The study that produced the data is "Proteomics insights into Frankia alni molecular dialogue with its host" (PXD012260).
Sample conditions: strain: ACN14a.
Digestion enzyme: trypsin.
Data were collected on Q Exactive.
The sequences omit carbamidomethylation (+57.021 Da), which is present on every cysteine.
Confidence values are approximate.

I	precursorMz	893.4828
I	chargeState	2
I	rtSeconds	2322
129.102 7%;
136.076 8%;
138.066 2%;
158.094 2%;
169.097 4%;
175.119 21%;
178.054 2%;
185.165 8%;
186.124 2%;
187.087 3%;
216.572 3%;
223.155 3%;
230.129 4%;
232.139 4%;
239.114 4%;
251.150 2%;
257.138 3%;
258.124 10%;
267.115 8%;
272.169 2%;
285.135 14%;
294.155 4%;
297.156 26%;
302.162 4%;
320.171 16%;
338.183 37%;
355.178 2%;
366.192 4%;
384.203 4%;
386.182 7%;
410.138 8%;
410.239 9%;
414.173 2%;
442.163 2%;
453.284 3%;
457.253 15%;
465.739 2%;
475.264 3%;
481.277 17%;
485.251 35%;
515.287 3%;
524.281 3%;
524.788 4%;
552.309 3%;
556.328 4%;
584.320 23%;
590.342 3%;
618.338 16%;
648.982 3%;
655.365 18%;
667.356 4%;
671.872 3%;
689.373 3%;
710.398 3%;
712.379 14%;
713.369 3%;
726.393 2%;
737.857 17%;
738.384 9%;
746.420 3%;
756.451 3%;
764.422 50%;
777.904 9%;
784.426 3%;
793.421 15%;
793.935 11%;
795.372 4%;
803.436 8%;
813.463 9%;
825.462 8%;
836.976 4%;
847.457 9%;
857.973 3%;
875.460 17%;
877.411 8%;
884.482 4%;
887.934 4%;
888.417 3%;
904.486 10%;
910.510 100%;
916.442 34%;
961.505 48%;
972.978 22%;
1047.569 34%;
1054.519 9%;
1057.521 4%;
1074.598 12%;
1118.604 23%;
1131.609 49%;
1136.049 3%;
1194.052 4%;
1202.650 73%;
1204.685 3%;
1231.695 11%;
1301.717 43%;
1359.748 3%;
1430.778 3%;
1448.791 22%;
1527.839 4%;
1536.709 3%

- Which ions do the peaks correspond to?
  175.119: y1+ | 232.139: y2+ | 475.264: y5+ | 746.420: y8+ | 803.436: y9+ | 904.486: y10+ | 961.505: y11+ | 1074.598: y12+ | 1131.609: y13+ | 1202.650: y14+ | 1301.717: y15+ | 1448.791: y16+ | 793.421: y17++ | 338.183: b3+ | 485.251: b4+ | 584.320: b5+ | 655.365: b6+ | 712.379: b7+ | 825.462: b8+ | 158.094: y1-NH3+ | 457.253: y5-H2O+ | 1430.778: y16-H2O+ | 784.426: y17-H2O++ | 320.171: b3-H2O+ | 556.328: a5+ | 884.482: p-H2O++ | 239.114: int TH | 257.138: int HF-CO | 285.135: int HF | 384.203: int HFV | 386.182: int THF

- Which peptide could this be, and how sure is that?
  VTHFVAGIGTGGTISGVGR
Probability: 0.99